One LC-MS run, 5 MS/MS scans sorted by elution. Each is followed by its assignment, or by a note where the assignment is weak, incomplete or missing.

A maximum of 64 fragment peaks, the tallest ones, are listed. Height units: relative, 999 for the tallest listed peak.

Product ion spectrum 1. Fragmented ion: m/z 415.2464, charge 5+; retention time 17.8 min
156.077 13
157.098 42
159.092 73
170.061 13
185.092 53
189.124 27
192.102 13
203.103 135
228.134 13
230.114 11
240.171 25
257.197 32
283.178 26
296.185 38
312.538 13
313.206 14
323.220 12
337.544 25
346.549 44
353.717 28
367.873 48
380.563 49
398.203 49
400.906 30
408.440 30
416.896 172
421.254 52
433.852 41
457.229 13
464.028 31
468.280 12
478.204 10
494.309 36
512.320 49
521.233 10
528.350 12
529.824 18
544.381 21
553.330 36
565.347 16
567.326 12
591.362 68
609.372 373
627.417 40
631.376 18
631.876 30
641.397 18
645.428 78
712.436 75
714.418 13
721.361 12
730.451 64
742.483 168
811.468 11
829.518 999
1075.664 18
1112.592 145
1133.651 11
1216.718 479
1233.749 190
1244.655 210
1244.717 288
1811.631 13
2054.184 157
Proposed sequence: unknown
Seems to contain ions of: SPTKKVAV [z=2] - 185.092 b2, 189.124 y2, 544.381 y5, 641.397 b6, 645.428 y6, 712.436 b7, 742.483 y7

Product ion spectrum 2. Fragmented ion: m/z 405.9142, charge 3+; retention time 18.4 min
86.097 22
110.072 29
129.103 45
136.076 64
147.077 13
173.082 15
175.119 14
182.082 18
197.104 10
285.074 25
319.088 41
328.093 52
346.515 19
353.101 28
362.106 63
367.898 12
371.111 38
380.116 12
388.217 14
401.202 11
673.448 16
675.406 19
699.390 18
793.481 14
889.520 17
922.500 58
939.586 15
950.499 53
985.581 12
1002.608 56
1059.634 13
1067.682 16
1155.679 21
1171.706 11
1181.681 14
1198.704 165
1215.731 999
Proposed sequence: GRISERLKTR
Certainty: 0.90
Precursor error: +0.0 ppm; Intensity explained: 56%; Bonds covered: 5 of 9
Peak annotations:
86.097 22 immonium L/I
110.072 29 n/a
129.103 45 n/a
136.076 64 n/a
147.077 13 n/a
173.082 15 n/a
175.119 14 y1
182.082 18 n/a
197.104 10 b2-NH3
285.074 25 n/a
319.088 41 n/a
328.093 52 n/a
346.515 19 n/a
353.101 28 n/a
362.106 63 n/a
367.898 12 n/a
371.111 38 n/a
380.116 12 n/a
388.217 14 n/a
401.202 11 n/a
673.448 16 y5
675.406 19 n/a
699.390 18 b6
793.481 14 n/a
889.520 17 y7
922.500 58 n/a
939.586 15 n/a
950.499 53 n/a
985.581 12 y8-NH3
1002.608 56 y8
1059.634 13 n/a
1067.682 16 n/a
1155.679 21 n/a
1171.706 11 n/a
1181.681 14 n/a
1198.704 165 n/a
1215.731 999 prec

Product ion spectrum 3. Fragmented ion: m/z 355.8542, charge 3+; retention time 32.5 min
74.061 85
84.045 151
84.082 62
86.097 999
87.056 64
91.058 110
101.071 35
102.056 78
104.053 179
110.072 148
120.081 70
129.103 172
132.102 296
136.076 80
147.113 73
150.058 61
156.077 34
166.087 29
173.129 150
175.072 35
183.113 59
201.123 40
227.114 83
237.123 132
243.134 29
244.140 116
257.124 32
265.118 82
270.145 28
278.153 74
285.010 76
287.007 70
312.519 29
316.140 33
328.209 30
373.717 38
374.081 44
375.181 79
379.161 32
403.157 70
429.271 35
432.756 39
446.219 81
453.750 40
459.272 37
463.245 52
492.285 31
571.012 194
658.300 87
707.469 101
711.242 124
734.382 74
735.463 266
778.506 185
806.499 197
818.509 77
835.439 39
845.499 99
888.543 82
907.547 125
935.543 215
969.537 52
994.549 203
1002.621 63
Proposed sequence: SRMAQTIMK
Certainty: 0.85
Precursor error: -5.9 ppm; Intensity explained: 35%; Bonds covered: 6 of 8
Peak annotations:
74.061 85 y1 2+
84.045 151 immonium Q-NH3
84.082 62 immonium K-NH3
86.097 999 immonium L/I
87.056 64 n/a
91.058 110 n/a
101.071 35 immonium Q
102.056 78 n/a
104.053 179 immonium M
110.072 148 n/a
120.081 70 n/a
129.103 172 y1-H2O
132.102 296 n/a
136.076 80 n/a
147.113 73 y1
150.058 61 n/a
156.077 34 n/a
166.087 29 n/a
173.129 150 n/a
175.072 35 n/a
183.113 59 n/a
201.123 40 n/a
227.114 83 b2-NH3
237.123 132 n/a
243.134 29 n/a
244.140 116 b2
257.124 32 n/a
265.118 82 n/a
270.145 28 n/a
278.153 74 y2
285.010 76 n/a
287.007 70 n/a
312.519 29 n/a
316.140 33 n/a
328.209 30 n/a
373.717 38 n/a
374.081 44 n/a
375.181 79 b3
379.161 32 n/a
403.157 70 n/a
429.271 35 n/a
432.756 39 n/a
446.219 81 b4
453.750 40 n/a
459.272 37 n/a
463.245 52 n/a
492.285 31 y4
571.012 194 n/a
658.300 87 b6-NH3
707.469 101 n/a
711.242 124 n/a
734.382 74 n/a
735.463 266 n/a
778.506 185 n/a
806.499 197 n/a
818.509 77 n/a
835.439 39 n/a
845.499 99 n/a
888.543 82 n/a
907.547 125 n/a
935.543 215 n/a
969.537 52 n/a
994.549 203 n/a
1002.621 63 n/a

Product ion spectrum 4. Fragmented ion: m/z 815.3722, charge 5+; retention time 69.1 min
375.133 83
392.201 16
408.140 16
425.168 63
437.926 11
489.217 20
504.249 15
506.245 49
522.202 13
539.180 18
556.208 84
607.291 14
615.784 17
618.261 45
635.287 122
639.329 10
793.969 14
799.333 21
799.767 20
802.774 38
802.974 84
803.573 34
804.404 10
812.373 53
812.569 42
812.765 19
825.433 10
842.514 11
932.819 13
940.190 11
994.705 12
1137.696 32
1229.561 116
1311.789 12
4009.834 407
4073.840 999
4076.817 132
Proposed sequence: not identified

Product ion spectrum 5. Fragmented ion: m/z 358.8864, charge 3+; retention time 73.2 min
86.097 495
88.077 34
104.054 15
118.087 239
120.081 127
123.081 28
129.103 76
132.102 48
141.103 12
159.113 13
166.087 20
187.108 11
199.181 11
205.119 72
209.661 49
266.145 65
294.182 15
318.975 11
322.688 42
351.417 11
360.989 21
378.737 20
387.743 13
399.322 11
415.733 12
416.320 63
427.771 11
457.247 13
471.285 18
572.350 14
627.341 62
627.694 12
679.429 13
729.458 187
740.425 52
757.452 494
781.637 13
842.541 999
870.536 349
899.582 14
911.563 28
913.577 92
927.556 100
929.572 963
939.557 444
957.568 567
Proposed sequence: MRSRLLLSV
Certainty: 0.95
Precursor error: -0.5 ppm; Intensity explained: 85%; Bonds covered: 5 of 8
Peak annotations:
86.097 495 immonium L/I
88.077 34 n/a
104.054 15 immonium M
118.087 239 y1
120.081 127 n/a
123.081 28 n/a
129.103 76 n/a
132.102 48 n/a
141.103 12 n/a
159.113 13 n/a
166.087 20 n/a
187.108 11 y2-H2O
199.181 11 n/a
205.119 72 y2
209.661 49 n/a
266.145 65 b4 2+
294.182 15 n/a
318.975 11 n/a
322.688 42 b5 2+
351.417 11 n/a
360.989 21 n/a
378.737 20 n/a
387.743 13 n/a
399.322 11 n/a
415.733 12 n/a
416.320 63 n/a
427.771 11 n/a
457.247 13 n/a
471.285 18 n/a
572.350 14 n/a
627.341 62 b5-NH3
627.694 12 n/a
679.429 13 n/a
729.458 187 a6
740.425 52 b6-NH3
757.452 494 b6
781.637 13 n/a
842.541 999 a7
870.536 349 b7
899.582 14 n/a
911.563 28 n/a
913.577 92 n/a
927.556 100 n/a
929.572 963 a8
939.557 444 b8-H2O
957.568 567 b8

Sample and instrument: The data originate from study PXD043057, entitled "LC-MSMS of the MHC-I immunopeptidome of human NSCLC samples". In terms of species, the sample is from Homo sapiens. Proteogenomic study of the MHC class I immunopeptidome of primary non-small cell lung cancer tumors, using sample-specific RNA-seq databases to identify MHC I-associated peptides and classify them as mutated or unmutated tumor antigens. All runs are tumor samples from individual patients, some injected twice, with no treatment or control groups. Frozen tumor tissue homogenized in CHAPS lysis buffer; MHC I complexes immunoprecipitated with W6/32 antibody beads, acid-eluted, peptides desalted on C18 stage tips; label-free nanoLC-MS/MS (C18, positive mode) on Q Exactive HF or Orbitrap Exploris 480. Recorded for this sample: material: lung tumor tissue; clinical group: non-small cell lung carcinoma; extract: MHC class I immunoprecipitation (W6/32), eluted peptides. Enzyme field: none; sample not digested.